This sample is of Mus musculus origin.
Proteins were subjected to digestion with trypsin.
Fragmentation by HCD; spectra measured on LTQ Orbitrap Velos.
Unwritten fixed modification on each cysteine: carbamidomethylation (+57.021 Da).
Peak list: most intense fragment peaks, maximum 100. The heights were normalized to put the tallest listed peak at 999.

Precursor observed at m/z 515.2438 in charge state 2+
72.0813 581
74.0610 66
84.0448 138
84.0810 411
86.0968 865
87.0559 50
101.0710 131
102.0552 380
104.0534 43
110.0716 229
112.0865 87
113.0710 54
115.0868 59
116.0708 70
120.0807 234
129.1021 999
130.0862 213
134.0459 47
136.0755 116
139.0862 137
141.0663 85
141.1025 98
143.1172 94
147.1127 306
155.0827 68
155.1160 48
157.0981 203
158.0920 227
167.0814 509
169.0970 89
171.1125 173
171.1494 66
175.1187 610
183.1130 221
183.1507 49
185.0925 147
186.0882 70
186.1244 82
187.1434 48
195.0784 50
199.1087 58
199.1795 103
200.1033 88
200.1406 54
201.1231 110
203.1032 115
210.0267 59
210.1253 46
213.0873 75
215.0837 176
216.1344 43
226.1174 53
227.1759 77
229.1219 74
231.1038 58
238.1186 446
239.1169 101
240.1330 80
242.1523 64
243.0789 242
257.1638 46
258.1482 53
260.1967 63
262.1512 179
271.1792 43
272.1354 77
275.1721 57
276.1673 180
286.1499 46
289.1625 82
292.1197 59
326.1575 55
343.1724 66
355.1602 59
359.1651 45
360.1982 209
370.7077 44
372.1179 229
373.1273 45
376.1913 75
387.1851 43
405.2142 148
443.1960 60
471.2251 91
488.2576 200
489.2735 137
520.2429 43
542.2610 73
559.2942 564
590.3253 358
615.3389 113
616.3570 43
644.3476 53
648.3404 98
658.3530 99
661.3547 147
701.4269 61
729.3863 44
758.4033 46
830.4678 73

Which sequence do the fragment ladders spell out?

Precursor: m/z 515.2438; charge: 2+; neutral mass: 1028.473 Da.

y ladder as read from the C-terminus, with water plus a proton (19.018) as the base:
y1 175.1187: +156.1009 = R
y2 289.1625: +114.0438 = N
y3 360.1982: +71.0357 = A
y4 488.2576: +128.0594 = Q
y5 559.2942: +71.0366 = A
y6 658.3530: +99.0588 = V
The gap from the last y ion to the whole peptide (MH+) is 371.13, which corresponds to a gap (residues unknown)

b series, read from the N-terminus, beginning at a proton (1.007):
b? 243.0789: +242.0716 = a gap (residues unknown)
b? 372.1179: +129.0390 = E

Partial sequence: [242.0716 Da]EVAQANR.

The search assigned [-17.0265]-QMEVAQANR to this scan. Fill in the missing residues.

242.0716 = [-17.0265]-QM (calculated 242.073)
Peptide mass: 1028.471 Da (calculated).

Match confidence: almost certain, 99%
Ion assignments: y1 at 175.1187 | y2 at 289.1625 | y3 at 360.1982 | y4 at 488.2576 | y5 at 559.2942 | y6 at 658.3530 | b2 at 243.0789 | b3 at 372.1179 | y1-NH3 at 158.0920 | y2-NH3 at 272.1354 | y3-NH3 at 343.1724 | y4-NH3 at 471.2251 | y5-NH3 at 542.2610 | a1 at 84.0448 | a2 at 215.0837 | immonium V at 72.0813 | immonium N at 87.0559 | immonium Q at 101.0710 | immonium E at 102.0552 | immonium M at 104.0534 | immonium R-NH3 at 112.0865